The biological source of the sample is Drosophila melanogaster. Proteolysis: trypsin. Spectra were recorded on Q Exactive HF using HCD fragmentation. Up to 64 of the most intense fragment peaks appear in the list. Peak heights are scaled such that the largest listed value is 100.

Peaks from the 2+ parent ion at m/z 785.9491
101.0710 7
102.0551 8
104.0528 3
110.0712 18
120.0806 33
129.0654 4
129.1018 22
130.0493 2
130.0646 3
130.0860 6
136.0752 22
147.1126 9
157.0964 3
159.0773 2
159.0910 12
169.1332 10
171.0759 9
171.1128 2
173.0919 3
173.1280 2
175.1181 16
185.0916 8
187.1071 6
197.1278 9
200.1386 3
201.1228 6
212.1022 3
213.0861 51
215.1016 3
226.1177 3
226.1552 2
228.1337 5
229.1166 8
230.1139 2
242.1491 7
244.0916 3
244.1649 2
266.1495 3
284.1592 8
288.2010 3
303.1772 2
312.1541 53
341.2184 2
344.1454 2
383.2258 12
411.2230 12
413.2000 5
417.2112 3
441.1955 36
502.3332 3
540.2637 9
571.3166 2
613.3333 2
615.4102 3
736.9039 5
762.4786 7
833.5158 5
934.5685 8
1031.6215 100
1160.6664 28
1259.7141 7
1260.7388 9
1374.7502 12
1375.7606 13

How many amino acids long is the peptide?
14 residues.

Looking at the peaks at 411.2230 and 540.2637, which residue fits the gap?
The interval measures 129.0407 and matches glutamate (E), residue mass 129.0426.

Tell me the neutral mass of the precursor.
Taking the proton mass 1.00728 off the m/z and then multiplying by 2 gives 1569.884 Da.

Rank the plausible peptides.
VPDVEPTAFLTLLR
Probability: 0.99
Next best: none

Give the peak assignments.
Imm-E (102.06) | Imm-F (120.08) | a2 (169.13) | int. TA (173.09) | y1 (175.12) | int. PD-CO (185.09) | int. DV-CO (187.11) | b2 (197.13) | int. VE-CO (201.12) | int. PD (213.09) | int. DV (215.10) | int. VE (229.12) | a3 (284.16) | y2 (288.20) | b3 (312.15) | int. DVE (344.15) | a4 (383.23) | b4 (411.22) | int. PTAF (417.21) | int. PDVE (441.20) | y4 (502.33) | b5 (540.26) | y5 (615.41) | y6 (762.48) | y7 (833.52) | y8 (934.57) | y9 (1031.62) | y10 (1160.67) | y11 (1259.71) | y12 (1374.75) | y12 M+1 (1375.76)

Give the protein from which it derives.
Lute, isoform D (lute, A0A0B4KGU2), residues 261 to 274.

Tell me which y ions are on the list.
y1, y2, y4, y5, y6, y7, y8, y9, y10, y11 and y12.